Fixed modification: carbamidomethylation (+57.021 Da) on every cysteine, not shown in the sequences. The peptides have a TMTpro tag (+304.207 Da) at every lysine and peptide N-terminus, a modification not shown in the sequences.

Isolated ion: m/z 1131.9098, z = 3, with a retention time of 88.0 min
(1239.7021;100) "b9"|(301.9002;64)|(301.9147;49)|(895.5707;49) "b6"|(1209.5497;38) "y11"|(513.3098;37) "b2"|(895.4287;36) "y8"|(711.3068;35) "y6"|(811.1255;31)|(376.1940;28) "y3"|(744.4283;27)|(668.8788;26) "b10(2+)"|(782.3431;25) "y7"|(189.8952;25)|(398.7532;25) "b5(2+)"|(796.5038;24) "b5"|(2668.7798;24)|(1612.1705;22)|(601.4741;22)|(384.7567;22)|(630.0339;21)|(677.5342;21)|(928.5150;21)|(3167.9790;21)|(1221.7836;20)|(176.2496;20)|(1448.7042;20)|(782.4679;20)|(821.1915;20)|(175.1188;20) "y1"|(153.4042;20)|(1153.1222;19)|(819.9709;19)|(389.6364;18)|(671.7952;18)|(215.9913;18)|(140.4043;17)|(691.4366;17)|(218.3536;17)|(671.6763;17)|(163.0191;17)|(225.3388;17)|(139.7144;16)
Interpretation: AHLGIVSQEPILFDCSIAENIAYGDNSR
Probability: 90%
Runners-up: n/a
PTMs: only the fixed ones | Chemical formula: C142[13C]7H234N38[15N]2O48S | Calculated monoisotopic mass: 3392.6995 Da | Intensity explained: 39% | Backbone bonds with an ion: 11 of 27 | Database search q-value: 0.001 | Order taken from the database: A1-H2, L3-I5, S7-E9, I11-I17, A18-N20, Y23-D25, N26-S27

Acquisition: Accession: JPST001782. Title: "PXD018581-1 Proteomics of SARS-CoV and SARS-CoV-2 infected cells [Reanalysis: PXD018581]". Samples were multiplexed with TMT labelling, so each run holds several conditions. Sample conditions: organism: Homo sapiens; strain: H1299; material: cells. Digested with trypsin. Instrument of acquisition: Q Exactive HF-X.